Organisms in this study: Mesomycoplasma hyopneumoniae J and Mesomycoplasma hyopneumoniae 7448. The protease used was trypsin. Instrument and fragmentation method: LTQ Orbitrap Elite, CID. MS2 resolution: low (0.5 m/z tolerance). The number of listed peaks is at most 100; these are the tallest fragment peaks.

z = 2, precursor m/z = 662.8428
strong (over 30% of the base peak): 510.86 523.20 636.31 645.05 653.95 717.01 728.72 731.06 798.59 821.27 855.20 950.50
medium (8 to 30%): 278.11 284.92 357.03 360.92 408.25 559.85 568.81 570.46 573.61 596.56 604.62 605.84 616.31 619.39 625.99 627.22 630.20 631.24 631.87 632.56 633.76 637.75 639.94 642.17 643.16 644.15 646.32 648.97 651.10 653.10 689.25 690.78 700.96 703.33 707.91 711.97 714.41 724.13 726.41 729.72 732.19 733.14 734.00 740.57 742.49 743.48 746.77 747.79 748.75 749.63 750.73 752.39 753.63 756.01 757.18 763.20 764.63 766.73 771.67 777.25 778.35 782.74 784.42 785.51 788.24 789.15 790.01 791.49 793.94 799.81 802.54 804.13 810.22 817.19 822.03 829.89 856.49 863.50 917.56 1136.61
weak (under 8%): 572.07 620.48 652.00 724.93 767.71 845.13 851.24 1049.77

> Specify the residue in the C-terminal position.
K = lysine.

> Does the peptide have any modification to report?
Negative.

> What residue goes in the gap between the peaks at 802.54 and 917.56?
A difference of 115.02 is observed; it matches aspartate (D), residue mass 115.03.

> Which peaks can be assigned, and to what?
408.25 [y3 +FNK], 523.20 [y4 +D], 636.31 [y5 +I], 863.50 [y7 +NL], 950.50 [y8 +S], 1049.77 [y9 +V], 1136.61 [y10 +S], 802.54 [b8], 917.56 [b9 +D], 784.42 [b8-H2O], 653.95 [precursor-H2O 2+], 785.51 [b8-H2O isotope]

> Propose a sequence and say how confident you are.
1) STSVSNLIDFNK (almost certain)

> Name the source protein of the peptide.
DUF1410 domain-containing protein (MHJ_0445, Q4A9P0, Mesomycoplasma hyopneumoniae), residues 2290 to 2301.

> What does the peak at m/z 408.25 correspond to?
You are looking at y3 at m/z 408.25, which corresponds to the last 3 residues (FNK), charge 1+.

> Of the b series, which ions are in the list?
b8 and b9.